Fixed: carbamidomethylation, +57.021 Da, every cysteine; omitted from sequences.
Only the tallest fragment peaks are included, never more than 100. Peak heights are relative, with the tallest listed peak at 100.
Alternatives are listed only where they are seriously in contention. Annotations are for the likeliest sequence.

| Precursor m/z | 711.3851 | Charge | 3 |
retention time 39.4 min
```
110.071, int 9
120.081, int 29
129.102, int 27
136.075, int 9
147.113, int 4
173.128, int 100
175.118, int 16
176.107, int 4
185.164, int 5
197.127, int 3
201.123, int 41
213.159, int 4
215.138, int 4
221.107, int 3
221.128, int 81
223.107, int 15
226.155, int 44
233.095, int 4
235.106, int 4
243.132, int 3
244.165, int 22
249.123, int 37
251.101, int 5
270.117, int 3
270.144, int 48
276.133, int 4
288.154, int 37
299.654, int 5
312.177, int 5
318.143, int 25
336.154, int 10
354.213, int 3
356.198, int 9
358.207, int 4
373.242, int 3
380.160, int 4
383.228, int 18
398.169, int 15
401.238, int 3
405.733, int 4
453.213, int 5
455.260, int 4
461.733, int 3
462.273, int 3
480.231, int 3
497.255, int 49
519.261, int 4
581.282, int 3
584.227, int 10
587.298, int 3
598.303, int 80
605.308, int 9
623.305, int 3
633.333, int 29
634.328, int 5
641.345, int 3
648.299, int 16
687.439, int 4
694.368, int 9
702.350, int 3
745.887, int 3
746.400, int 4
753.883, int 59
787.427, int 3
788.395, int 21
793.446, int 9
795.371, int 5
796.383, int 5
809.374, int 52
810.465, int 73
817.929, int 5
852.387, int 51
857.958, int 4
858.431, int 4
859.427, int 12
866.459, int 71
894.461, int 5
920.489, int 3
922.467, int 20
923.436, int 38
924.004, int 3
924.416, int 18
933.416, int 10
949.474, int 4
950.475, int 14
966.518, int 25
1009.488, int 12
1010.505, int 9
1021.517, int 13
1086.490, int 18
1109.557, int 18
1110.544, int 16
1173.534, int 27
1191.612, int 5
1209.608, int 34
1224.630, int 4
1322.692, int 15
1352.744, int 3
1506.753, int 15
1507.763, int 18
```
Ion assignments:
  175.118 y1
  312.177 y2
  497.255 y4
  598.303 y5
  299.654 y5++
  356.198 y6++
  405.733 y7++
  462.273 y8++
  1224.630 y11
  1506.753 y14
  753.883 y14++
  817.929 y15++
  866.459 y16++
  966.518 y18++
  201.123 b2
  288.154 b3
  401.238 b4
  1209.608 b12
  605.308 b12++
  1322.692 b13
  480.231 y4-NH3
  581.282 y5-NH3
  694.368 y6-NH3
  270.144 b3-H2O
  383.228 b4-H2O
  173.128 a2
  373.242 a4
  185.164 int IV-CO
  197.127 int IT-H2O
  213.159 int IV
  215.138 int IT
  226.155 int PK
  243.132 int EI
  398.169 int PGQD
  584.227 int PGQDGE
  110.071 imm. H
  1507.763 y14 M+1
Leading candidate: SISIPKPGQDGEIVITGQHR (confident)
Formula: C92H154N28O30; Calculated monoisotopic mass: 2131.1386 Da; Cleavages seen: 13 of 19; Protein match: Activating signal cointegrator 1 complex subunit 1 (ASCC1, Q8N9N2); Precursor neutral mass: 2131.133 Da; Residues the ladder does not order: S1-I2, P7-Q9, D10-E12, G17-Q18

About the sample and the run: Organism: Homo sapiens. Acquired with HCD fragmentation.